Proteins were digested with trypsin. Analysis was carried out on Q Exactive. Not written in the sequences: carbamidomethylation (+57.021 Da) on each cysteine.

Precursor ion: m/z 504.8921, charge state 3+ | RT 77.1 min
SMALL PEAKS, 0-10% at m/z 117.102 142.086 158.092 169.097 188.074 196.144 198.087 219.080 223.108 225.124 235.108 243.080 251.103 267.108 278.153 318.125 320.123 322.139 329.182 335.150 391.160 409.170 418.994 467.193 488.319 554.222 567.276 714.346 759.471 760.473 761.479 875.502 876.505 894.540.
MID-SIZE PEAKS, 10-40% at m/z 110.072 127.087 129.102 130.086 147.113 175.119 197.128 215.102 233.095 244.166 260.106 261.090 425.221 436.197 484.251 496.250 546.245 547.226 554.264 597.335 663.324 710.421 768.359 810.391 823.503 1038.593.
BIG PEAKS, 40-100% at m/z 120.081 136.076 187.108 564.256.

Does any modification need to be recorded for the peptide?
No modifications to list.

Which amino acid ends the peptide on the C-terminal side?
R (arginine).

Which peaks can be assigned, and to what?
- imm F, 120.08
- imm Y, 136.08
- y1-NH3, 158.09
- y1, 175.12
- b2, 219.08
- y2-NH3, 318.13
- internal SYA, 322.14
- internal VQT, 329.18
- y2, 335.15
- internal SSYA, 409.17
- y3, 436.20
- y4-H2O, 546.25
- y4-NH3, 547.23
- y4, 564.26
- y5, 663.32
- y6, 810.39

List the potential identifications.
MSSYAYFVQTCR [high]

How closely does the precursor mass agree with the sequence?
Calculated m/z: 504.8919; error: +0.5 ppm.

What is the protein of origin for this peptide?
HMG box domain-containing protein (LOC127363815, A0A8P4JXV2), residues 12 to 23; the same sequence is also encoded elsewhere (other genes: 1).

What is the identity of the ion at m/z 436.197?
The peak at m/z 436.197 comes from y3, that is, the last 3 residues (TCR), charge 1+.

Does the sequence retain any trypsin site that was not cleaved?
Missed sites: 0.